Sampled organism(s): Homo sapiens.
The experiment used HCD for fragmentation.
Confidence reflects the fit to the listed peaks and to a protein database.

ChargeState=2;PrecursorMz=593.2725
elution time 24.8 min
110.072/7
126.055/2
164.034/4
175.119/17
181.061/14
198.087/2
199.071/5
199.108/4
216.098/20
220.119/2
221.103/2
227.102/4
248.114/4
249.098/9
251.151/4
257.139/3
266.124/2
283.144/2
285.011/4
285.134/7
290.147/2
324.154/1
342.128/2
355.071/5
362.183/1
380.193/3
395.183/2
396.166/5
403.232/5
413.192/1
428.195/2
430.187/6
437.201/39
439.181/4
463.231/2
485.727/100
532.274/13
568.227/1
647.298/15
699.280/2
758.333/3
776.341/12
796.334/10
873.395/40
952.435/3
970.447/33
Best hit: SQPPEDELDR (confident)
Monoisotopic mass: 1184.5309 Da; Matched intensity: 77%; From protein: Thyroid receptor-interacting protein 6 (TRIP6, Q15654); Position in protein: 249-258; Organism: Homo sapiens; Observed mass: 1184.530 Da
Identified fragments:
- 175.119: y1
- 198.087: b2-18
- 199.071: b2-17
- 199.108: int. PE-28
- 216.098: b2
- 227.102: int. PE
- 290.147: y2
- 324.154: y5^2
- 342.128: int. PED
- 403.232: y3
- 428.195: y7-18^2
- 437.201: y7^2
- 439.181: int. PPED
- 485.727: y8^2
- 532.274: y4
- 568.227: int. PPEDE
- 647.298: y5
- 699.280: int. PEDELD
- 758.333: y6-18
- 776.341: y6
- 873.395: y7
- 952.435: y8-18
- 970.447: y8